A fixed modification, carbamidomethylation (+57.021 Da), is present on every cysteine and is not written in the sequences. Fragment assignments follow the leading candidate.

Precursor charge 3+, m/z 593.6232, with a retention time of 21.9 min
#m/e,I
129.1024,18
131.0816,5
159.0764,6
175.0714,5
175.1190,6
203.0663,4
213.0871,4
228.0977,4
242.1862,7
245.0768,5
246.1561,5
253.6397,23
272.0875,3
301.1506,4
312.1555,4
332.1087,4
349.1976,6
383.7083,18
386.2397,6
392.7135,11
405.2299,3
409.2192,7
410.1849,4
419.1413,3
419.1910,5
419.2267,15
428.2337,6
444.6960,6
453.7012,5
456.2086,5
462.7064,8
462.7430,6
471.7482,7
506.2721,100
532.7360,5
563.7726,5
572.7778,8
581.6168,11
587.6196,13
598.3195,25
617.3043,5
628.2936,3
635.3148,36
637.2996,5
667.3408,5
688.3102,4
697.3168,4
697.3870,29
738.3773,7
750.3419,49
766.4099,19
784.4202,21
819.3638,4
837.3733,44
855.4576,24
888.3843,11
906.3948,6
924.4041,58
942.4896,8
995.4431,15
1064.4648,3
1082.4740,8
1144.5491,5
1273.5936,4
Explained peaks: {"175.12": "y1", "246.16": "y2", "409.22": "y3", "506.27": "y4", "253.64": "y4++", "635.31": "y5", "750.34": "y6", "837.37": "y7", "419.19": "y7++", "924.40": "y8", "462.71": "y8++", "995.44": "y9", "1082.47": "y10", "697.32": "y13++", "242.19": "b2", "386.24": "b4", "598.32": "b6", "697.39": "b7", "349.20": "b7++", "784.42": "b8", "392.71": "b8++", "855.46": "b9", "428.23": "b9++", "942.49": "b10", "471.75": "b10++", "1144.55": "b12", "572.78": "b12++", "1273.59": "b13", "637.30": "b13++", "617.30": "y5-H2O", "819.36": "y7-H2O", "410.18": "y7-H2O++", "906.39": "y8-H2O", "453.70": "y8-H2O++", "1064.46": "y10-H2O", "532.74": "y10-H2O++", "688.31": "y13-H2O++", "766.41": "b8-H2O", "383.71": "b8-H2O++", "419.23": "b9-H2O++", "462.74": "b10-H2O++", "563.77": "b12-H2O++", "628.29": "b13-H2O++", "587.62": "prec-H2O+++", "131.08": "SA-CO internal", "159.08": "SA internal", "175.07": "SS internal", "203.07": "SD internal", "213.09": "PD internal", "245.08": "DE internal", "312.16": "PDV internal", "332.11": "SDE internal", "419.14": "SSDE internal"}
Possible peptides: {"IKGSPDVSASSDEPYAR": 0.98}
Chemical formula: C75H119N21O29 | Error: -0.3 ppm | Backbone bonds with an ion: 13 of 16 | Precursor neutral mass: 1777.848 Da | Residues the ladder does not order: I1-K2, G3-S4, P5-D6

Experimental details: Experimental condition: run type: standard. Which fragmentation method? HCD. The sample consists of synthetic peptides.